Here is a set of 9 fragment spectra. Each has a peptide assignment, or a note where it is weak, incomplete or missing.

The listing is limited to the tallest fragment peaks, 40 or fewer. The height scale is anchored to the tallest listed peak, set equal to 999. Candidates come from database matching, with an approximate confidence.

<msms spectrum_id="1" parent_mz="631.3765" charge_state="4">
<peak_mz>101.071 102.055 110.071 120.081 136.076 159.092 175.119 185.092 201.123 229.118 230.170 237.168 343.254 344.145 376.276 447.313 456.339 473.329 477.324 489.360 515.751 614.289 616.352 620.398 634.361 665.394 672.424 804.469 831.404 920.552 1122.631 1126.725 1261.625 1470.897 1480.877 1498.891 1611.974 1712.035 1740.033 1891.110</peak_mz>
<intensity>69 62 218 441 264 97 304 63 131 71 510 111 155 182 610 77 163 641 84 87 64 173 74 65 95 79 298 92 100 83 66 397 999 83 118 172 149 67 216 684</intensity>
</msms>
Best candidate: (tmt)-IIPSEK(tmt)PSSTLQYFPK(tmt)
Estimated confidence: 99%
Species: Homo sapiens | Neutral mass: 2521.477 Da
Matched peaks: Imm-Q at 101.071; Imm-E at 102.055; Imm-F at 120.081; Imm-Y at 136.076; int. PS at 185.092; intact tag at 230.170; y2++ at 237.168; b1 at 343.254; y1 at 376.276; b2 at 456.339; y2 at 473.329; y3 at 620.398; b6 at 1126.725; a10 at 1470.897; b10-H2O at 1480.877; b10 at 1498.891; b11 at 1611.974; a12 at 1712.035; b12 at 1740.033

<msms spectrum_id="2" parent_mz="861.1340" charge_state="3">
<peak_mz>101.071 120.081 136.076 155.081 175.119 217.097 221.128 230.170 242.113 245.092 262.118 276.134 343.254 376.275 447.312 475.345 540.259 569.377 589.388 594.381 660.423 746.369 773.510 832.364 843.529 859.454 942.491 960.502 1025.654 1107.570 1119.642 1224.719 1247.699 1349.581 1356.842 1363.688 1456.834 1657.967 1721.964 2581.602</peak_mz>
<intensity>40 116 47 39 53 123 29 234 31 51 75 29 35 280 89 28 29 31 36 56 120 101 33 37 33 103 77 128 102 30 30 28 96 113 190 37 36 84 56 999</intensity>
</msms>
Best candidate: (tmt)-MQQEITFQQVMSQIANVK(tmt)
Estimated confidence: 99%
Species: Homo sapiens | Neutral mass: 2580.380 Da
Matched peaks: Imm-Q at 101.071; Imm-F at 120.081; intact tag at 230.170; y1 at 376.275; y2 at 475.345; y3 at 589.388; y4 at 660.423; b4 at 746.369; y5 at 773.510; b5 at 859.454; b6-H2O at 942.491; b6 at 960.502; b7 at 1107.570; y8 at 1119.642; b9 at 1363.688

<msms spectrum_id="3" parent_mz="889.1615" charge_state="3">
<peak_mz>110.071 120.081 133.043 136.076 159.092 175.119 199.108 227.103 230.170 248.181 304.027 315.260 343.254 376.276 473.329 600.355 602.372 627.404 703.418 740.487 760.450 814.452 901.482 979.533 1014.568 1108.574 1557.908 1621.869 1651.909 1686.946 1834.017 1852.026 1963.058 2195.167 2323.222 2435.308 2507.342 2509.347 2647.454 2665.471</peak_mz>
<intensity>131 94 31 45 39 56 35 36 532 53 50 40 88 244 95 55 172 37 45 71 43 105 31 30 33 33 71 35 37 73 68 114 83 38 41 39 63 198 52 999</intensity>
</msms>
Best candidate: (tmt)-LQEVDSLWK(tmt)EFETPEK(tmt)
Estimated confidence: 99%
Species: Homo sapiens | Neutral mass: 2664.463 Da
Matched peaks: Imm-F at 120.081; Imm-W at 159.092; intact tag at 230.170; a1 at 315.260; b1 at 343.254; y1 at 376.276; b3 at 600.355; y3 at 602.372; y4 at 703.418; b5 at 814.452; b6 at 901.482; y6 at 979.533; b7 at 1014.568; y7 at 1108.574; b9 at 1557.908; y9 at 1651.909; b10 at 1686.946; b11 at 1834.017; y11 at 1852.026; b12 at 1963.058; y14 at 2195.167; y15 at 2323.222; p at 2665.471

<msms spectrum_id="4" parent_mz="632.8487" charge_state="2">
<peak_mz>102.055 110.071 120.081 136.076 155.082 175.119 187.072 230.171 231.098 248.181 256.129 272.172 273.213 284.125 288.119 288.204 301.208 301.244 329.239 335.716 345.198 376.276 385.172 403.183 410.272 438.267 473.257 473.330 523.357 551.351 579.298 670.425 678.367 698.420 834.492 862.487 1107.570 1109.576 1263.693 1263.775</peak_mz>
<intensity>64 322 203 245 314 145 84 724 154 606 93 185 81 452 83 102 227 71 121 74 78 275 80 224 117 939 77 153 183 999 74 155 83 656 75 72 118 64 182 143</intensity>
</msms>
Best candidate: (tmt)-YQMVLEPR
Estimated confidence: 60%
Lower-ranked matches: something unlisted [40%]
Neutral mass: 1263.683 Da
Matched peaks: Imm-E at 102.055; Imm-Y at 136.076; y1 at 175.119; intact tag at 230.171; y2 at 272.172

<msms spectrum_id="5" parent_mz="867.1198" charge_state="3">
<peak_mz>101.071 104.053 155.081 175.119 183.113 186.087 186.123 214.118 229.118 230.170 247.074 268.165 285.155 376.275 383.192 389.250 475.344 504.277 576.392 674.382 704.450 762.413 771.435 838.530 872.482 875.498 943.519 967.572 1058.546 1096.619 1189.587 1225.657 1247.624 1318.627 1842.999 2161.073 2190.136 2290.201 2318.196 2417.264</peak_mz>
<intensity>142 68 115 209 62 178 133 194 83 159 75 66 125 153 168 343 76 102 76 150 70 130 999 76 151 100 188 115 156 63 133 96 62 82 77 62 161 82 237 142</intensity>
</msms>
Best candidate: (tmt)-QAWFIENEEQEYVQTVK(tmt)
Estimated confidence: 90%
Species: Homo sapiens | Neutral mass: 2598.338 Da
Matched peaks: Imm-Q at 101.071; intact tag at 230.170; y1 at 376.275; y2 at 475.344; y3 at 576.392; y4 at 704.450; b4 at 762.413; b5 at 875.498; b8 at 1247.624

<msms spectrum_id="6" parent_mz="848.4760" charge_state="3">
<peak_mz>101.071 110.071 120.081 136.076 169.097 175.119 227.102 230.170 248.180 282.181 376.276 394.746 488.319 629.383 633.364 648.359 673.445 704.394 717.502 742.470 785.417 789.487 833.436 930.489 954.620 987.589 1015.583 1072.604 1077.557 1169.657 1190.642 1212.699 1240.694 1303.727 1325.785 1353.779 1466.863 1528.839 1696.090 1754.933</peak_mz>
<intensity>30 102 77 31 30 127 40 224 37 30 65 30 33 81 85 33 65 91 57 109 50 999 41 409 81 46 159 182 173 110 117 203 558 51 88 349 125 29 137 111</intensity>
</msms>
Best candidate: (tmt)-K(tmt)SDPEGPALLFPESELSIR
Estimated confidence: 99%
Species: Homo sapiens | Neutral mass: 2542.406 Da
Matched peaks: Imm-F at 120.081; int. PA at 169.097; y1 at 175.119; int. PE at 227.102; intact tag at 230.170; int. PAL at 282.181; y4 at 488.319; y6 at 704.394; b3 at 789.487; y7 at 833.436; y8 at 930.489; a5 at 987.589; b5 at 1015.583; b6 at 1072.604; y9 at 1077.557; b7 at 1169.657; y10 at 1190.642; a8 at 1212.699; b8 at 1240.694; y11 at 1303.727; a9 at 1325.785; b9 at 1353.779; b10 at 1466.863; y14 at 1528.839; y16 at 1754.933

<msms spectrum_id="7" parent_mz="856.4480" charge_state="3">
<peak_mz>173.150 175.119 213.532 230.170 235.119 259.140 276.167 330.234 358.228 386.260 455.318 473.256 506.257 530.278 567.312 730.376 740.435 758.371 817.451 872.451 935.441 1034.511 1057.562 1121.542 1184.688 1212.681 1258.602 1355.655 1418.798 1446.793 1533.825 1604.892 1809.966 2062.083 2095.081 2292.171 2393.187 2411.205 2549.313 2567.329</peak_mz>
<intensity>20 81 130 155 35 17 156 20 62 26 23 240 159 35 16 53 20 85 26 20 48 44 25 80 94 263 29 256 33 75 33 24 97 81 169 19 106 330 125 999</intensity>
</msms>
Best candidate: (tmt)-QDGPMPK(tmt)PHSVSLNDTETR
Estimated confidence: 99%
Species: Homo sapiens | Neutral mass: 2566.322 Da
Matched peaks: y1 at 175.119; intact tag at 230.170; int. PH at 235.119; y2-NH3 at 259.140; y2 at 276.167; a1 at 330.234; b1 at 358.228; int. PK(tmt) at 455.318; b2 at 473.256; y4 at 506.257; b3 at 530.278; a5 at 730.376; b5 at 758.371; y8 at 935.441; y9 at 1034.511; y10 at 1121.542; a7 at 1184.688; b7 at 1212.681; y11 at 1258.602; y12 at 1355.655; a9 at 1418.798; b9 at 1446.793; b10 at 1533.825; y14 at 1809.966; b15 at 2062.083; y17 at 2095.081; b17 at 2292.171; p at 2567.329

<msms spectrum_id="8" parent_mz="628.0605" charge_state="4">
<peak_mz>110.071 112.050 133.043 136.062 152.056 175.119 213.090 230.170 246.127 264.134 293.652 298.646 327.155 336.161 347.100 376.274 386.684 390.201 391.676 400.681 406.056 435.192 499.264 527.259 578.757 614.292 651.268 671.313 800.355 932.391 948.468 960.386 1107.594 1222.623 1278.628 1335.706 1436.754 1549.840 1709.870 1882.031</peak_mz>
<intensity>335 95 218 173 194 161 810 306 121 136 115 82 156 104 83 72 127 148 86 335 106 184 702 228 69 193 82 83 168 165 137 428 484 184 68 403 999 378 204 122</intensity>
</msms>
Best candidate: (tmt)-C(cam)HSGEC(cam)ITLDK(tmt)VC(cam)NMAR
Estimated confidence: 99%
Species: Homo sapiens | Neutral mass: 2508.213 Da
Matched peaks: Imm-H at 110.071; Imm-C(cam) at 133.043; y1 at 175.119; intact tag at 230.170; b2++ at 264.134; b3-H2O++ at 298.646; b4-H2O++ at 327.155; b4++ at 336.161; int. GEC(cam) at 347.100; b1 at 390.201; b5-H2O++ at 391.676; b5++ at 400.681; a2 at 499.264; b2 at 527.259; b8-H2O++ at 578.757; b3 at 614.292; y5 at 651.268; b4 at 671.313; b5 at 800.355; a6 at 932.391; y14++ at 948.468; b6 at 960.386; y7 at 1107.594; y8 at 1222.623; y9 at 1335.706; y10 at 1436.754; y11 at 1549.840; y12 at 1709.870

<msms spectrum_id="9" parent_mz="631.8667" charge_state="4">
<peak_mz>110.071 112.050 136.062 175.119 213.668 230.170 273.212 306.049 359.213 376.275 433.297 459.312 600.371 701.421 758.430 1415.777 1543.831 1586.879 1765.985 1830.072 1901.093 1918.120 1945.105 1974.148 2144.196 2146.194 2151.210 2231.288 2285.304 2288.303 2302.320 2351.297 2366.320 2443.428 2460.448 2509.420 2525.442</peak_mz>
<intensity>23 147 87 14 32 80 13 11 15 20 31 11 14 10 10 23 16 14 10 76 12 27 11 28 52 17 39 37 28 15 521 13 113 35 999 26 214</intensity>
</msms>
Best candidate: (tmt)-EALQEK(tmt)EEQK(tmt)TM(ox)K(tmt)
Estimated confidence: 90%
Species: Homo sapiens | Neutral mass: 2523.438 Da
Matched peaks: intact tag at 230.170; b1 at 359.213; y1 at 376.275; y2-CH4SO at 459.312; b8 at 1415.777; b9 at 1543.831; b10 at 1901.093; y10-CH4SO at 1918.120

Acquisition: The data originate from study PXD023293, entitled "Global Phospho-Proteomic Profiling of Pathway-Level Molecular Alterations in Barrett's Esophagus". This sample is of Homo sapiens origin. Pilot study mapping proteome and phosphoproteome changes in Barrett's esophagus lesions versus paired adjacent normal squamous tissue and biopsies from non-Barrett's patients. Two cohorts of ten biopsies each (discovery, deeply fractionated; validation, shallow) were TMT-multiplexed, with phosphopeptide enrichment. Cleaved with trypsin. Spectra were acquired on Q Exactive HF-X. These are deconvoluted peaks, so an ion of higher charge, the precursor included, can appear at its 1+ m/z.